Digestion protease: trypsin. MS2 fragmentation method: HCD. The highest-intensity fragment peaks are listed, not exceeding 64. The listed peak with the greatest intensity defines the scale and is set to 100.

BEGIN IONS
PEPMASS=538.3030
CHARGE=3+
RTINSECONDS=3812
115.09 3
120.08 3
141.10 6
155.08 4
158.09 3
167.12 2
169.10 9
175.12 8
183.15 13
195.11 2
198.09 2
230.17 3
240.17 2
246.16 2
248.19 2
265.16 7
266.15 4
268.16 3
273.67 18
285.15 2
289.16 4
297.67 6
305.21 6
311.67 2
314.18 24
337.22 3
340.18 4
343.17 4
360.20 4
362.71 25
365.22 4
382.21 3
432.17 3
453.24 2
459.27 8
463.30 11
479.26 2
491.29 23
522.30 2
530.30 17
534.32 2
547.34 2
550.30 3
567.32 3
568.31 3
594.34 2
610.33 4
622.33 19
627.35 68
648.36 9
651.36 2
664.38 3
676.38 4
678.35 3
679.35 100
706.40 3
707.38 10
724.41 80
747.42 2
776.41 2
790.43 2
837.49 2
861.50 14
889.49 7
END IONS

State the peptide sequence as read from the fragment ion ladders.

The neutral mass is 1611.887 Da for the 3+ precursor at m/z 538.3030.

Stepping through the y ions from the C-terminus, beginning from water plus a proton (19.018):
y1 175.12: +156.10 = R
y2 246.16: +71.04 = A
y3 360.20: +114.04 = N
y4 459.27: +99.07 = V
y5 530.30: +71.03 = A
y6 627.35: +97.05 = P
y7 724.41: +97.06 = P
y8 837.49: +113.08 = L/I
Spacing between the final y ion and MH+: 775.40 = an unresolved gap

b series read N-terminus first; origin at a proton (1.007):
b1 491.29: +490.28 = W with the terminal +304.21
b2 622.33: +131.04 = M
b3 679.35: +57.02 = G
b4 776.41: +97.06 = P
b5 889.49: +113.08 = L/I

The spectrum is assigned to [TMTpro]-WMGPIPPAVNAR, calculated mass 1611.888 Da. The ladders do not distinguish L from I.

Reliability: 99%
Assigned peaks: 141.10 = PA-CO internal, 155.08 = GP internal, 158.09 = y1-NH3+, 167.12 = PP-CO internal, 169.10 = PA internal, 175.12 = y1+, 195.11 = PP internal, 246.16 = y2+, 266.15 = PPA internal, 268.16 = GPI internal, 285.15 = AVN internal, 305.21 = intact tag, 314.18 = y6++, 343.17 = y3-NH3+, 360.20 = y3+, 362.71 = y7++, 365.22 = GPIP internal, 382.21 = PAVN internal, 453.24 = PAVNA internal, 459.27 = y4+, 463.30 = a1+, 479.26 = PPAVN internal, 491.29 = b1+, 530.30 = y5+, 550.30 = PPAVNA internal, 594.34 = a2+, 610.33 = y6-NH3+, 622.33 = b2+, 627.35 = y6+, 651.36 = a3+, 679.35 = b3+, 707.38 = y7-NH3+, 724.41 = y7+, 776.41 = b4+, 837.49 = y8+, 861.50 = a5+, 889.49 = b5+